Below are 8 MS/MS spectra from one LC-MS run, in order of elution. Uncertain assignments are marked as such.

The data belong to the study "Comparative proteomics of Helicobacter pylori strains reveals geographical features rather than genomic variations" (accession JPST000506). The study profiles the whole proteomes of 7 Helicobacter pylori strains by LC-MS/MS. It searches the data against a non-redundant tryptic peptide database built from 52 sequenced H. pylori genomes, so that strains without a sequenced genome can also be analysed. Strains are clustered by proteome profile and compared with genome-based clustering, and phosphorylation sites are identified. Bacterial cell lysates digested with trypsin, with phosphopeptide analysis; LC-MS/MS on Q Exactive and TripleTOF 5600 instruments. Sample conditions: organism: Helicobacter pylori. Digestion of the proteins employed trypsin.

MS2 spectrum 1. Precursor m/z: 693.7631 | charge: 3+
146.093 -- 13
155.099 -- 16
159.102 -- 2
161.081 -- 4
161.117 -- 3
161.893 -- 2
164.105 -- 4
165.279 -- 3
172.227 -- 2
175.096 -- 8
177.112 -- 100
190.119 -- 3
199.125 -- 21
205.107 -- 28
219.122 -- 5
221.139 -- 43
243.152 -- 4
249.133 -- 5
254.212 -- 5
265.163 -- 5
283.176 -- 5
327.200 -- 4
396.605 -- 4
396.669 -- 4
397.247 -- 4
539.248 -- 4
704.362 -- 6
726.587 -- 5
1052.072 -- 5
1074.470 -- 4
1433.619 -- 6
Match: unidentified

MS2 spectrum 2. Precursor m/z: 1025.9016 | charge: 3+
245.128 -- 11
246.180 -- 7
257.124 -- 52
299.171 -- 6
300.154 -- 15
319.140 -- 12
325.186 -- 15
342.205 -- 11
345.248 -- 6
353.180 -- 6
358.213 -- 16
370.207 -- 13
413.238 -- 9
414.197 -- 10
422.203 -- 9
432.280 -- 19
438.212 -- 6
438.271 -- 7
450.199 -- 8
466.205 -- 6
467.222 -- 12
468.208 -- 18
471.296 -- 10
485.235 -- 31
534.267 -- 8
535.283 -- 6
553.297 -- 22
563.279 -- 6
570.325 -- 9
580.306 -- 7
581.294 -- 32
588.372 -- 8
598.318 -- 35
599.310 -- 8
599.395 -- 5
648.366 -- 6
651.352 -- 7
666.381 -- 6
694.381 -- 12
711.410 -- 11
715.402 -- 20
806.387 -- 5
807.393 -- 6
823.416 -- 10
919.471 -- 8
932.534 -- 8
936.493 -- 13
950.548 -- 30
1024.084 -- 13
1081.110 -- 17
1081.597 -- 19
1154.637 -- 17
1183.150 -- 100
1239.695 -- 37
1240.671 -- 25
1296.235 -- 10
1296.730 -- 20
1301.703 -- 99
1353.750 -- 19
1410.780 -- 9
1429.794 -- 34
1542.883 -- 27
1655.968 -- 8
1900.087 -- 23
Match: ANALDLIGFNFPFIIKPNSAGSSLGVSVVK - 98%
Marked peaks: 245.128 (internal FP), 246.180 (y2), 257.124 (b3), 299.171 (internal NAL), 300.154 (internal ALD), 319.140 (internal GFN), 345.248 (y3), 353.180 (b4-NH3), 358.213 (internal PFI), 370.207 (b4), 413.238 (internal ALDL), 414.197 (internal NALD), 432.280 (y4), 466.205 (internal GFNF), 467.222 (b5-H2O), 468.208 (b5-NH3), 471.296 (internal PFII), 485.235 (b5), 570.325 (a6), 580.306 (b6-H2O), 581.294 (b6-NH3), 588.372 (y6), 598.318 (b6), 599.395 (internal PFIIK), 651.352 (y14++), 694.381 (b7-NH3), 711.410 (b7), 715.402 (y15++), 932.534 (y10), 950.548 (y19++), 1024.084 (y20++), 1081.110 (y21++), 1154.637 (y22++), 1183.150 (y23++), 1239.695 (y24++), 1296.235 (y25++), 1296.730 (y25++ M+1), 1301.703 (y14), 1353.750 (y26++), 1429.794 (y15), 1542.883 (y16), 1655.968 (y17), 1900.087 (y19)

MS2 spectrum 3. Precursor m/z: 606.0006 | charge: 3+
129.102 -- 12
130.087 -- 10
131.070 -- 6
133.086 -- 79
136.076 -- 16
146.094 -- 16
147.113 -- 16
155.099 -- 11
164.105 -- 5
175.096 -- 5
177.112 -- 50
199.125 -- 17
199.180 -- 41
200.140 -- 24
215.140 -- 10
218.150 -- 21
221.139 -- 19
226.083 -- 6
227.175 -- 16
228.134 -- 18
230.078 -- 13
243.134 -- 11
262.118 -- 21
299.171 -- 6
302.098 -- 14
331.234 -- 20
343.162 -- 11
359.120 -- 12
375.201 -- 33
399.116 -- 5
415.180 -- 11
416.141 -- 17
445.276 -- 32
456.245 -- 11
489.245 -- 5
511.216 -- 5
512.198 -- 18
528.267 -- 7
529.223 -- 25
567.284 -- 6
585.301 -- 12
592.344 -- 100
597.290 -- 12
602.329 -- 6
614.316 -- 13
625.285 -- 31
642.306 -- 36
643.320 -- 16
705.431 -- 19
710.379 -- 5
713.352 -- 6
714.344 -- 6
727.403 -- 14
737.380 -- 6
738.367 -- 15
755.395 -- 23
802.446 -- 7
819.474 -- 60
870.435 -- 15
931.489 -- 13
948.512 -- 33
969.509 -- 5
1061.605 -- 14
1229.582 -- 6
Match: IINDEGLLENIFNLAK - 99%
Marked peaks: 129.102 (y1-H2O), 130.087 (y1-NH3), 147.113 (y1), 199.180 (a2), 200.140 (y2-H2O), 215.140 (internal LE-CO), 218.150 (y2), 227.175 (b2), 228.134 (internal IN), 230.078 (internal ND), 243.134 (internal LE), 262.118 (internal FN), 299.171 (internal NLA), 302.098 (internal DEG), 331.234 (y3), 343.162 (internal IND), 359.120 (internal NDE), 375.201 (internal NIF), 415.180 (internal DEGL), 416.141 (internal NDEG), 445.276 (y4), 456.245 (b4), 489.245 (internal NIFN), 567.284 (b5-H2O), 592.344 (y5), 614.316 (a6), 625.285 (b6-NH3), 642.306 (b6), 705.431 (y6), 727.403 (a7), 737.380 (b7-H2O), 738.367 (b7-NH3), 755.395 (b7), 802.446 (y7-NH3), 819.474 (y7), 931.489 (y8-NH3), 948.512 (y8), 1061.605 (y9)

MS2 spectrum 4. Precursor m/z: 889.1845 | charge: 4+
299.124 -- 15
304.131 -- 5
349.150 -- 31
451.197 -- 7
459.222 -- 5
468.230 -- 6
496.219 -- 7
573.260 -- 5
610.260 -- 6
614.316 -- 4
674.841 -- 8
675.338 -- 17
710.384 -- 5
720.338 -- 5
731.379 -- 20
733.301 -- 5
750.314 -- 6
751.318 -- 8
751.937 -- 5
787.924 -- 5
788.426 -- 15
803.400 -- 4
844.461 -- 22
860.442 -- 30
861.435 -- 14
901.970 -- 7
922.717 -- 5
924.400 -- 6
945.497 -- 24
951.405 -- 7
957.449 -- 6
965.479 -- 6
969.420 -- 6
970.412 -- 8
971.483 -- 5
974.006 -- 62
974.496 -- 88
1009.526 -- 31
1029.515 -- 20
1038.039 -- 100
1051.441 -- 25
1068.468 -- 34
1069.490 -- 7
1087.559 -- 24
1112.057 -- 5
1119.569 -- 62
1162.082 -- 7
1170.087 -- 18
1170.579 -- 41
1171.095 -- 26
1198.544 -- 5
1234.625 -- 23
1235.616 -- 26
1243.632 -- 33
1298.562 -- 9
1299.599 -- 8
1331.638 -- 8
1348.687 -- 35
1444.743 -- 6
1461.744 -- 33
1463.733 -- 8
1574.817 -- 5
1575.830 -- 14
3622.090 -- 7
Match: SNFFNSASNVFTYGAGSDLLLNFINGGSNQNRK - 99%
Marked peaks: 349.150 (b3), 496.219 (b4), 610.260 (b5), 674.841 (y12++), 731.379 (y13++), 750.314 (b7-H2O), 751.318 (b7-NH3), 787.924 (y14++), 803.400 (y7), 844.461 (y15++), 860.442 (y8), 901.970 (y16++), 945.497 (y17++), 951.405 (b9-H2O), 957.449 (y9-NH3), 965.479 (y18-NH3++), 969.420 (b9), 974.006 (y18++), 1009.526 (y19++), 1029.515 (y20-NH3++), 1038.039 (y20++), 1051.441 (b10-NH3), 1068.468 (b10), 1087.559 (y10), 1119.569 (y21++), 1170.087 (y22++), 1170.579 (y22++ M+1), 1234.625 (y11), 1243.632 (y23++), 1298.562 (b12-H2O), 1331.638 (y12-NH3), 1348.687 (y12), 1444.743 (y13-NH3), 1461.744 (y13), 1463.733 (y28-H2O++), 1574.817 (y14)

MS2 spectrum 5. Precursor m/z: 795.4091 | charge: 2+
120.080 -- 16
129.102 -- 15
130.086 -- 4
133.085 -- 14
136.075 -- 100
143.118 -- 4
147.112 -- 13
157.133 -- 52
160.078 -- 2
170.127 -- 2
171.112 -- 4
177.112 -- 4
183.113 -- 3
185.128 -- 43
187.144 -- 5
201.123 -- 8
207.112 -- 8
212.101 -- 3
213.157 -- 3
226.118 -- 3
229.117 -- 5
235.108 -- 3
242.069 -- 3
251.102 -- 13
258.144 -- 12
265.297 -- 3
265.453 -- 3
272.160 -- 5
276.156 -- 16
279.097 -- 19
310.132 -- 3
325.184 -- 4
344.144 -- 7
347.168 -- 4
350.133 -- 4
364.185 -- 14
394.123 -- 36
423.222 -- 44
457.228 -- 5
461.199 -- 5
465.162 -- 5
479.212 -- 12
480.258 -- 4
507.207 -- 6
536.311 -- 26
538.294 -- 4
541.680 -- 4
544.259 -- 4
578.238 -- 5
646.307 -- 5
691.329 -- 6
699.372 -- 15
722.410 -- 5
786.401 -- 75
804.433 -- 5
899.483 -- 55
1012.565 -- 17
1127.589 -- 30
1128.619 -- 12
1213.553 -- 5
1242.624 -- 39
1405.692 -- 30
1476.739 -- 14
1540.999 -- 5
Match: LAYDDLLSYLFEK - 99%
Marked peaks: 120.080 (Imm-F), 129.102 (y1-H2O), 130.086 (y1-NH3), 136.075 (Imm-Y), 147.112 (y1), 157.133 (a2), 183.113 (internal LS-H2O), 185.128 (b2), 201.123 (internal LS), 207.112 (internal AY-CO), 229.117 (internal DL), 235.108 (internal AY), 251.102 (internal SY), 258.144 (y2-H2O), 276.156 (y2), 279.097 (internal YD), 344.144 (internal DDL), 350.133 (internal AYD), 364.185 (internal LSY), 394.123 (internal YDD), 423.222 (y3), 457.228 (internal DDLL), 465.162 (internal AYDD), 507.207 (internal YDDL), 536.311 (y4), 578.238 (b5), 691.329 (b6), 699.372 (y5), 786.401 (y6), 899.483 (y7), 1012.565 (y8), 1127.589 (y9), 1242.624 (y10), 1405.692 (y11), 1476.739 (y12)

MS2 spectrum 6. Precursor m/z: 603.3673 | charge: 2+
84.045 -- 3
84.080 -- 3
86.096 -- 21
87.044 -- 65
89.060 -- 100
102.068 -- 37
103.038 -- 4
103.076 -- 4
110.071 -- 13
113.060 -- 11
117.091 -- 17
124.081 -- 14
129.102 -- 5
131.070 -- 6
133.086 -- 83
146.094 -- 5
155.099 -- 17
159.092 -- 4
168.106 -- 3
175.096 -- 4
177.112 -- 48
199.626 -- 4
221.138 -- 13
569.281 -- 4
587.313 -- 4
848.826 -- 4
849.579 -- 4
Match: no reliable match

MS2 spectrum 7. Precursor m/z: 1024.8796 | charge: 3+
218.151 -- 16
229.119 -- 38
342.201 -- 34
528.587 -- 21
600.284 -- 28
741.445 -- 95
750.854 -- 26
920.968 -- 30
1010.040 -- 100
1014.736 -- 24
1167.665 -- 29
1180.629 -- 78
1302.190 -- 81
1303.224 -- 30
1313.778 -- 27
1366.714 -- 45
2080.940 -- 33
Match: DLLEEIDLITLLQSLKEEVKDTNSDAK - 60%
Marked peaks: 218.151 (y2), 229.119 (b2), 342.201 (b3), 600.284 (b5), 1010.040 (y18++), 1180.629 (y21++)

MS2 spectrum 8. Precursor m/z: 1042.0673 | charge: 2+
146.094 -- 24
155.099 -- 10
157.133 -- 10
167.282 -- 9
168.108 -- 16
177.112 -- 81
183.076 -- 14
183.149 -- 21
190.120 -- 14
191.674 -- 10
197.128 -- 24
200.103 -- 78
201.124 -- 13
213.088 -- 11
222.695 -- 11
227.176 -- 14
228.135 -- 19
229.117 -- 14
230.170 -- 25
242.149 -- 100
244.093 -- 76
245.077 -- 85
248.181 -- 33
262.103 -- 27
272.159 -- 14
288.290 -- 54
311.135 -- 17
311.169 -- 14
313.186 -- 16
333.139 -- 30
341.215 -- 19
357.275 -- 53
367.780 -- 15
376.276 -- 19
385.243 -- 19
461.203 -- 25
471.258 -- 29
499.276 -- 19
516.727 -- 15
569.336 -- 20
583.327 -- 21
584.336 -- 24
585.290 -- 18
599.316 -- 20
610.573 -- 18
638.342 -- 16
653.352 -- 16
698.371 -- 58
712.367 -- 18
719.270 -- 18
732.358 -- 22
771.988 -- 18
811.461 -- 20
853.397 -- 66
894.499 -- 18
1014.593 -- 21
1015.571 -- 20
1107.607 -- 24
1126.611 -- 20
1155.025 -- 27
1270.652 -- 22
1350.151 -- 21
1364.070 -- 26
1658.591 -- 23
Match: GALVEDIINTVLISALQAQD - 60%; or GALVEDIINTVLISAIQAQD - 30%
Marked peaks, assuming the first: 242.149 (b3), 244.093 (y2-H2O), 245.077 (y2-NH3), 262.103 (y2), 272.159 (internal ISA), 313.186 (internal ALQ), 333.139 (y3), 341.215 (b4), 385.243 (internal LISA), 461.203 (y4), 585.290 (b6), 698.371 (b7), 732.358 (y7), 811.461 (b8), 1107.607 (b11-H2O)